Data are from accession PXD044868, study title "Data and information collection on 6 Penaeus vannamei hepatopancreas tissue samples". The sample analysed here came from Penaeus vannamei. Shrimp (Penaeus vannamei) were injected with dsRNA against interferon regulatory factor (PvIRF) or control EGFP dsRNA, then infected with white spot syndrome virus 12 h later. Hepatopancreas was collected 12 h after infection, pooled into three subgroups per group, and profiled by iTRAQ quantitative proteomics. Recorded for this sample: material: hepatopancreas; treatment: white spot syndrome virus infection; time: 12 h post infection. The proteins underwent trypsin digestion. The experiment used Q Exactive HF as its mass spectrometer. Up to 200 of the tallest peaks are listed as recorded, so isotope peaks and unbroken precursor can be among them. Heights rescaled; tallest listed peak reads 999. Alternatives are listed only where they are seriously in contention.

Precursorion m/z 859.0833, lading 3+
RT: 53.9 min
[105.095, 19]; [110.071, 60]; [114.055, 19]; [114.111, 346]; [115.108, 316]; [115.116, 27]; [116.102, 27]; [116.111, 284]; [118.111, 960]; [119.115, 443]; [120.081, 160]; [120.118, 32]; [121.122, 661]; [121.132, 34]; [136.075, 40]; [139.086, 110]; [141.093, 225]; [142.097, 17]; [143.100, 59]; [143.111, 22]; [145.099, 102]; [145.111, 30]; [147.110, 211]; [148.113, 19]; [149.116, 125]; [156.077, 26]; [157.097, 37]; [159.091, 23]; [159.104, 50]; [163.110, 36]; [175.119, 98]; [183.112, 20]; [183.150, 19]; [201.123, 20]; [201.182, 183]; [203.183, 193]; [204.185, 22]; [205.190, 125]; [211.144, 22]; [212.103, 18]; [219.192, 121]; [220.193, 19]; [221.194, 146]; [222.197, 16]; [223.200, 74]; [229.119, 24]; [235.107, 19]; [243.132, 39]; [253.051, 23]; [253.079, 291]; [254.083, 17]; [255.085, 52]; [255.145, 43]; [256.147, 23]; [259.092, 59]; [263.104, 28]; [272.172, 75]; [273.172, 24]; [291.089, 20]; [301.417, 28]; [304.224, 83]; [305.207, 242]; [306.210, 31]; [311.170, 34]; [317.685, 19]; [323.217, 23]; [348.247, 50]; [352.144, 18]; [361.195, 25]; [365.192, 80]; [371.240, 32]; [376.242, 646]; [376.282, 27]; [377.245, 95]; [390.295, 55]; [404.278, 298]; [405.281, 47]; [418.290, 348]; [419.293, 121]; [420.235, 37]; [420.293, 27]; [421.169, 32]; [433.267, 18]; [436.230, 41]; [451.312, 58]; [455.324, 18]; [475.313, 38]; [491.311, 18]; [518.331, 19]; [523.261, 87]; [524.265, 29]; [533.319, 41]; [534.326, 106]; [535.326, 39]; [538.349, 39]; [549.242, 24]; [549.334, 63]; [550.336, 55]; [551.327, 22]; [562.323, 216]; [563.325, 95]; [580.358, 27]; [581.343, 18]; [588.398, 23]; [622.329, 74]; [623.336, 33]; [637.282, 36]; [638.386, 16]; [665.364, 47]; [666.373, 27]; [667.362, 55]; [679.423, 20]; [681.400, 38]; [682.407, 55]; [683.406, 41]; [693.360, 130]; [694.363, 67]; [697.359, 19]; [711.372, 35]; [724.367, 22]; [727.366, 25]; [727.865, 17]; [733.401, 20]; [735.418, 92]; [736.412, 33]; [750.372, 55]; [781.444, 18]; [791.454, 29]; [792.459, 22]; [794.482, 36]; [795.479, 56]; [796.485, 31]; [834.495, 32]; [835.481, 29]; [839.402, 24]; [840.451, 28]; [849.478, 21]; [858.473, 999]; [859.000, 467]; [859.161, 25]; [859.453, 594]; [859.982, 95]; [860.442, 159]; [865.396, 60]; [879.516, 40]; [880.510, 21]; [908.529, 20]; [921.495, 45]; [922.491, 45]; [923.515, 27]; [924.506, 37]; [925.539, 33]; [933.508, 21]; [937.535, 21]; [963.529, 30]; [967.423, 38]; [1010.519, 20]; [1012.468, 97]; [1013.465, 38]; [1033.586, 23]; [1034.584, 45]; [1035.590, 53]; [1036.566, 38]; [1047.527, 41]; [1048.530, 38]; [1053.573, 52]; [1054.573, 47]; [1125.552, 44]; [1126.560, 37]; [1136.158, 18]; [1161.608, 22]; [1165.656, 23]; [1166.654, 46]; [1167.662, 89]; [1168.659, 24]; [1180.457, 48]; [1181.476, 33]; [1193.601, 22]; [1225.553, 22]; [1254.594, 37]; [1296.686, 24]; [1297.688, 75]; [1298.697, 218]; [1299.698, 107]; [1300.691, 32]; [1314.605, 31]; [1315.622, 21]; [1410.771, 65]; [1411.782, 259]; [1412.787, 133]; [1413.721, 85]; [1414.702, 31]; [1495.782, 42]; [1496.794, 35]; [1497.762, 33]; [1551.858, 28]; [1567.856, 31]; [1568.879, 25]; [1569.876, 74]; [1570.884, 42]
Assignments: 175.119 y1 +R | 436.230 y4 +GFG | 523.261 y5 +S | 622.329 y6 +V | 735.418 y7 +L | 963.529 y9 +EV | 420.235 b1 +[+304.2054]-D | 637.282 b3 +GC[+57.0215] | 750.372 b4 +L | 865.396 b5 +N[+0.9840] | 1012.468 b6 +F | 1125.552 b7 +I | 1254.594 b8 +E | 361.195 y3-H2O | 114.111 reporter | 115.108 reporter | 115.116 reporter | 116.102 reporter | 116.111 reporter | 118.111 reporter | 119.115 reporter | 120.118 reporter | 121.122 reporter | 524.265 y5 iso1 | 623.336 y6 iso1 | 1013.465 b6 iso1 | 1126.560 b7 iso1
Matches: {"[+304.2054]-DGC[+57.0215]LN[+0.9840]FIEENDEVLVSGFGR": "probable"}
Mods: an iTRAQ 8-plex tag on the N-terminus, carbamidomethylation on C3 and deamidation on N5 | Elemental formula: C104[13C]7H171N28[15N]O39S | Error: +2.6 ppm | Cleavages seen: 13 of 19 | From protein: Small ribosomal subunit protein uS12 (C7M84_022711, A0A3R7MJ77) | Protein positions: 117-136 | Order taken from the database: G2-C3, E9-D11, E12-V13, G17-G19